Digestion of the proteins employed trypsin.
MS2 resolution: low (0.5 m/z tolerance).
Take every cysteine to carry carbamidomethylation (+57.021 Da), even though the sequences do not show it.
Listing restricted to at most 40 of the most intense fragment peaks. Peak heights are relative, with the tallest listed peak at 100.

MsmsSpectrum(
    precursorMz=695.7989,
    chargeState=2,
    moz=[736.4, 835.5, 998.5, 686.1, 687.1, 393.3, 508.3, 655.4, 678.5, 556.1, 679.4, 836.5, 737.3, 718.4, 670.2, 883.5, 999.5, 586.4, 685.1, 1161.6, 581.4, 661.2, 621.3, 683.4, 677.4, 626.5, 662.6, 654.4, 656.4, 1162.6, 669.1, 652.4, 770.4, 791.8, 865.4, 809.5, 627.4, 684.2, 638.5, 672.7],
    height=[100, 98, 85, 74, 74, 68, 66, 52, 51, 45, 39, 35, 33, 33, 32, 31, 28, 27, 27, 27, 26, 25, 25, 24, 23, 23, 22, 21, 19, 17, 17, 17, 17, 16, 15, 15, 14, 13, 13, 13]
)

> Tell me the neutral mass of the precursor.
It comes to 1389.583 Da, via (m/z − 1.00728) × 2.

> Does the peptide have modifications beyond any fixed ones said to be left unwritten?
The answer is no.

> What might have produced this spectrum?
NDYYVDIGCGSK [very high, 99%]

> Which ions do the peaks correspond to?
y7	736.4
y8	835.5
y9	998.5
b3	393.3
y5	508.3
b5	655.4
b4	556.1
y8 13C	836.5
y7 13C	737.3
b7	883.5
y9 13C	999.5
y10	1161.6
y10++	581.4
y6	621.3
b5 13C	656.4
y10 13C	1162.6
b6	770.4
b7-H2O	865.4

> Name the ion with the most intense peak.
That peak, m/z 736.4, is y7: the last 7 residues (DIGCGSK), charge 1+.

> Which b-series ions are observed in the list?
b3, b4, b5, b6 and b7.

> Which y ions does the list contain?
y5, y6, y7, y8, y9 and y10.